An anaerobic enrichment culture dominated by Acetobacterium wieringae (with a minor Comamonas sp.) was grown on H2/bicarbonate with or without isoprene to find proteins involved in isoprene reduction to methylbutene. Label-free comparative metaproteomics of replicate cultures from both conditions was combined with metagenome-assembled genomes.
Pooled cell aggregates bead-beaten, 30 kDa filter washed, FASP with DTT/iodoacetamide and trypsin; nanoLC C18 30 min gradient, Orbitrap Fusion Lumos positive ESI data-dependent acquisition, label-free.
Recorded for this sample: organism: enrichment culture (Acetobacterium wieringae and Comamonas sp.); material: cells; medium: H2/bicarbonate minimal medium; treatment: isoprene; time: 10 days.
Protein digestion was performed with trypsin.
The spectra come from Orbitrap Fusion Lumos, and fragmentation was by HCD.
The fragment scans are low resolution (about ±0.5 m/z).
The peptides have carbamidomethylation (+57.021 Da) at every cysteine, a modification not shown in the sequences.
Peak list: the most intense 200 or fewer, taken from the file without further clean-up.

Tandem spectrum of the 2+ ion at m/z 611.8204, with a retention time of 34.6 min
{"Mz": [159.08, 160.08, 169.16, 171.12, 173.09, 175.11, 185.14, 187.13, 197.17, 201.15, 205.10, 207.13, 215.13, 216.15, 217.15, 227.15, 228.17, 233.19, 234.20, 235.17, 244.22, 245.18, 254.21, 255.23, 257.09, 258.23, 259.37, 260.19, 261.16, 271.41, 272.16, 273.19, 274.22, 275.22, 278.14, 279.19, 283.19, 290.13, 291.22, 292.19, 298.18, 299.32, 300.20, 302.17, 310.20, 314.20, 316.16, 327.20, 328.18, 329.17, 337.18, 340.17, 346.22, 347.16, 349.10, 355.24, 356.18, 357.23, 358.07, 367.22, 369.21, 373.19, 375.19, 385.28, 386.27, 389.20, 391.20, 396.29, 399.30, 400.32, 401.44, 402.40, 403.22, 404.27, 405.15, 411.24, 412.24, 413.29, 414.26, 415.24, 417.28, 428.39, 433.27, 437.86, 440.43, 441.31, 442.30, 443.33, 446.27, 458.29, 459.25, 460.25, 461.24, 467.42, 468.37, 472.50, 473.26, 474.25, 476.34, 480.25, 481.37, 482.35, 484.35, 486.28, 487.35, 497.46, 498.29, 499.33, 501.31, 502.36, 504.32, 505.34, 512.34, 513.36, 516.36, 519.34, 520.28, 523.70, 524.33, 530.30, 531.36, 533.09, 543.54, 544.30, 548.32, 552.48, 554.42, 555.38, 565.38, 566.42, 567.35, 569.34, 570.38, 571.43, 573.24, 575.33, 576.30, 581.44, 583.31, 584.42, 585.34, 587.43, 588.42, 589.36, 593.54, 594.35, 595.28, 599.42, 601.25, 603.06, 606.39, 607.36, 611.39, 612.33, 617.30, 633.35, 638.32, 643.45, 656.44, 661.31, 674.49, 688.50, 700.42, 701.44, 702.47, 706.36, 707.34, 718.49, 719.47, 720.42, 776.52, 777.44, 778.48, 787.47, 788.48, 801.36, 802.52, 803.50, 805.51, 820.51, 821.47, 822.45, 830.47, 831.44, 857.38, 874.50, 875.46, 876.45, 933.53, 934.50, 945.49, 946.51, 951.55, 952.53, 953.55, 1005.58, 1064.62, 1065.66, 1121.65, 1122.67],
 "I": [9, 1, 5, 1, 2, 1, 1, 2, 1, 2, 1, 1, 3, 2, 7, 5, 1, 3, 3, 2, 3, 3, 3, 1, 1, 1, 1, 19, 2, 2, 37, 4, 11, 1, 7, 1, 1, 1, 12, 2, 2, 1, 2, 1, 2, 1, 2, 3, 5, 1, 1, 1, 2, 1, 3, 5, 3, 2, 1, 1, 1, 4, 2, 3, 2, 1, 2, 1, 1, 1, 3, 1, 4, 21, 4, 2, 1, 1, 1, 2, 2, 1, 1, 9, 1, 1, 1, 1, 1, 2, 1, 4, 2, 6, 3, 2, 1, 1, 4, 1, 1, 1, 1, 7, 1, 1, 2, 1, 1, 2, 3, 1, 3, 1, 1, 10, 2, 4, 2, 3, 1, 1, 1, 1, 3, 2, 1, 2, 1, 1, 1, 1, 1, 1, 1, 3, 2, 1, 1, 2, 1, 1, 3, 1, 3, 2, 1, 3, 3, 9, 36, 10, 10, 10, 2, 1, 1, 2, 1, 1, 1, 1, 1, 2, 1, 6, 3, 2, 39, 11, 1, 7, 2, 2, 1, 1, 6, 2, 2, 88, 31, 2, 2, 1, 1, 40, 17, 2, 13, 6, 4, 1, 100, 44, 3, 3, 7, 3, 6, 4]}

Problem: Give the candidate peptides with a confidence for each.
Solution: TGIMTLSDLGSK
P(correct): 99%
Could also be: -

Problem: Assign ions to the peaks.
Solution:
951.55	y9
820.51	y8
952.53	y9 iso1
719.47	y7
272.16	b3
606.39	y6
821.47	y8 iso1
404.27	y4
933.53	y9-H2O
291.22	y3
720.42	y7 iso1
274.22	y3-NH3
519.34	y5
607.36	y6 iso1
159.08	b2
603.06	precursor-H2O^2
217.15	y2-NH3
486.28	b5-H2O
1064.62	y10
802.52	y8-H2O
1121.65	y11
403.22	b4
405.15	y4 iso1
1122.67	y11 iso1
385.28	b4-H2O
234.20	y2
244.22	a3
588.42	y6-H2O
504.32	b5
254.21	b3-H2O
599.42	b6-H2O
1065.66	y10 iso1
375.19	a4
701.44	y7-H2O
520.28	y5 iso1
487.35	b5-H2O iso1
589.36	y6-H2O iso1
702.47	y7-H2O iso1
505.34	b5 iso1

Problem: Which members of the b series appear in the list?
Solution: b2, b3, b4 and b5.